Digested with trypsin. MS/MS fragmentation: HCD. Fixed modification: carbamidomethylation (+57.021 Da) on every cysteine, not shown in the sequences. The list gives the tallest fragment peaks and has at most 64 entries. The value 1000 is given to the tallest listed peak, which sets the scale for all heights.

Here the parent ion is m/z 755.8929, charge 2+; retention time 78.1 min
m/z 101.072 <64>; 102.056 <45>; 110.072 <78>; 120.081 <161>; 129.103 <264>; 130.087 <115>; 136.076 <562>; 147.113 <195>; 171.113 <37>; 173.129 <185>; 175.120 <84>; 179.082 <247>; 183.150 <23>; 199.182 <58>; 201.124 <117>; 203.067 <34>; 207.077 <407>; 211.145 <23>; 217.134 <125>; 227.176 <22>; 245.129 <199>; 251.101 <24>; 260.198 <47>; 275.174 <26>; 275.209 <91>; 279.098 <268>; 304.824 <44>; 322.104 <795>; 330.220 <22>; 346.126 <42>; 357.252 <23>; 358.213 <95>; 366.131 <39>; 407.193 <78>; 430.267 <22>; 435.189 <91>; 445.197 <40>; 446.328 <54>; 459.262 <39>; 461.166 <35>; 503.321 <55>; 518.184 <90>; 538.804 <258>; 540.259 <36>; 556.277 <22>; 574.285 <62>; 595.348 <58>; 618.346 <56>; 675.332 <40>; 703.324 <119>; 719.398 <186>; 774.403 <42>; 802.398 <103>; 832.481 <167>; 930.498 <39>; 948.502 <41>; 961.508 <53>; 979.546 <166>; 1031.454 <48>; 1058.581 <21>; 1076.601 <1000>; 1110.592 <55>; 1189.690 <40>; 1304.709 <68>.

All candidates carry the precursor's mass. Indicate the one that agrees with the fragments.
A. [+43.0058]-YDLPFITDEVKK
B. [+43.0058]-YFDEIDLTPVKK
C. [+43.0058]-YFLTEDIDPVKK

Answer: A

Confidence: very strong
Peaks accounted for: y_1 (147.113), y_2 (275.209), y_4 (503.321), y_5 (618.346), y_6 (719.398), y_7 (832.481), y_8 (979.546), y_9 (1076.601), y_9 2+ (538.804), y_10 (1189.690), y_10 2+ (595.348), y_11 (1304.709), b_1 (207.077), b_2 (322.104), b_3 (435.189), y_1-H2O (129.103), y_1-NH3 (130.087), y_3-NH3 (357.252), y_9-H2O (1058.581), a_1 (179.082), a_3 (407.193), int LP-CO (183.150), int LP (211.145), int PF-CO (217.134), int PF (245.129), int TDE (346.126), int LPF (358.213), int TDEV (445.197), int PFIT (459.262), int PFITD (574.285), imm E (102.056), imm F (120.081), imm Y (136.076)